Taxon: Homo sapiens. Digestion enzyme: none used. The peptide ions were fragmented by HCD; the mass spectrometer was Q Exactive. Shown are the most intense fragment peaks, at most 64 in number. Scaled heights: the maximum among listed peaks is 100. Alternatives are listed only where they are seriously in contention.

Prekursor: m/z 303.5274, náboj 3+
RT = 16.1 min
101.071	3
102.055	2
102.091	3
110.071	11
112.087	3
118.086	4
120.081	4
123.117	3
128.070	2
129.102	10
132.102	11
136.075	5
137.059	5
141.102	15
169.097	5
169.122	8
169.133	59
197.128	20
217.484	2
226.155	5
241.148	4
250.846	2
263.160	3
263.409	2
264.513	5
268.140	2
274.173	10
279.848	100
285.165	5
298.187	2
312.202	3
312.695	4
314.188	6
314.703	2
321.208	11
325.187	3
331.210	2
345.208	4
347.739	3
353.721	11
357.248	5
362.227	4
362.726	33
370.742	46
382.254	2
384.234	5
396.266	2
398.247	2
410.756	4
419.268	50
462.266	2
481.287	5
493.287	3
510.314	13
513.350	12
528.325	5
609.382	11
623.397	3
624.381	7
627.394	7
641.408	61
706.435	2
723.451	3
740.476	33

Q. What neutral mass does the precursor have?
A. Multiplying (m/z − 1.00728) by 3 gives a neutral mass of 907.560 Da.

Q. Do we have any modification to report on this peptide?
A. The answer is no.

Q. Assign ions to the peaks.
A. y1 +L at 132.102, y3 +PK at 357.248, y4 +R at 513.350, y5 +Q at 641.408, y5(2+) at 321.208, y6 +V at 740.476, y6(2+) at 370.742, y7(2+) +P at 419.268, y7(3+) at 279.848, b2 +AP at 169.097, y5-NH3 at 624.381, y5-NH3(2+) at 312.695, y6-NH3 at 723.451, y6-NH3(2+) at 362.227, y7-NH3(2+) at 410.756, a2 at 141.102, internal PV-CO at 169.133, internal PV at 197.128, internal PK at 226.155, internal QR at 285.165, internal PVQ at 325.187, internal RPK at 382.254, internal VQR at 384.234, internal PVQR at 481.287, internal QRPK at 510.314, internal PVQRPK at 706.435, imm(Q) at 101.071, imm(R-NH3) at 112.087

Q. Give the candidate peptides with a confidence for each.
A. APVQRPKL
How sure: high